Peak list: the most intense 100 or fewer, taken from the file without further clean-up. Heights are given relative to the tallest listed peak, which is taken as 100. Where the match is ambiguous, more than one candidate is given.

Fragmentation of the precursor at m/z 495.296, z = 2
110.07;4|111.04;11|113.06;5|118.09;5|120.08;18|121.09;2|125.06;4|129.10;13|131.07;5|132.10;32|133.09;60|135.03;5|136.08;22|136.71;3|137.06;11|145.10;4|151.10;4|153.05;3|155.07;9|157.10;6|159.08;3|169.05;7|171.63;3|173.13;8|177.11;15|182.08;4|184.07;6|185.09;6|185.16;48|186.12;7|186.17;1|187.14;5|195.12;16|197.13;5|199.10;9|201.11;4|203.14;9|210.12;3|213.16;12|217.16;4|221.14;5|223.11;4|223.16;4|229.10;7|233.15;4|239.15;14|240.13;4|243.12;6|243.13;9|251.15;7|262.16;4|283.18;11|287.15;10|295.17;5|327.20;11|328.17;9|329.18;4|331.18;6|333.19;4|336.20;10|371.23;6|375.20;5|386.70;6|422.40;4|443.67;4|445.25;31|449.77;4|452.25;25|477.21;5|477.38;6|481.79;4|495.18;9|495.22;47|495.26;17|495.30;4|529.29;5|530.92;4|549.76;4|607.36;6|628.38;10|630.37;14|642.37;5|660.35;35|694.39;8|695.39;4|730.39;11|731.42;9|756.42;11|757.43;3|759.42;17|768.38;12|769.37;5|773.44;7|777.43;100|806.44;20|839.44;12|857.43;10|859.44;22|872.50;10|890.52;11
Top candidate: VLFGKPMVV (0.99)
Modifications: none | Elemental formula: C48H80N10O10S | Calculated monoisotopic mass: 988.5780 Da | Cleavages seen: 6 of 8 | Protein: RNA-binding region-containing protein 3 (RNPC3, Q96LT9) | Taxon: Homo sapiens | Neutral mass: 988.577 Da | Residues the ladder does not order: G4-K5, P6-M7
Assignments: [(118.09, "y1+"), (120.08, "imm F"), (121.09, "imm F 13C"), (185.16, "a2+"), (186.17, "a2+ 13C"), (213.16, "b2+"), (217.16, "y2+"), (283.18, "GKP internal"), (328.17, "PMV internal"), (333.19, "FGK internal"), (445.25, "y4+"), (630.37, "y6+"), (773.44, "b7+"), (777.43, "y7+"), (872.50, "b8+"), (890.52, "y8+")]

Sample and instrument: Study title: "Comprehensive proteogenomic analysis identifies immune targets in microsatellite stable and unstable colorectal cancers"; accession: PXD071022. Sample: Homo sapiens. Recorded for this sample: material: primary tumor tissue (colon); clinical group: colorectal adenocarcinoma; extract: HLA class I peptides (W6/32 immunoprecipitation). No protease was added before measurement. Mass spectrometer used: Orbitrap Ascend.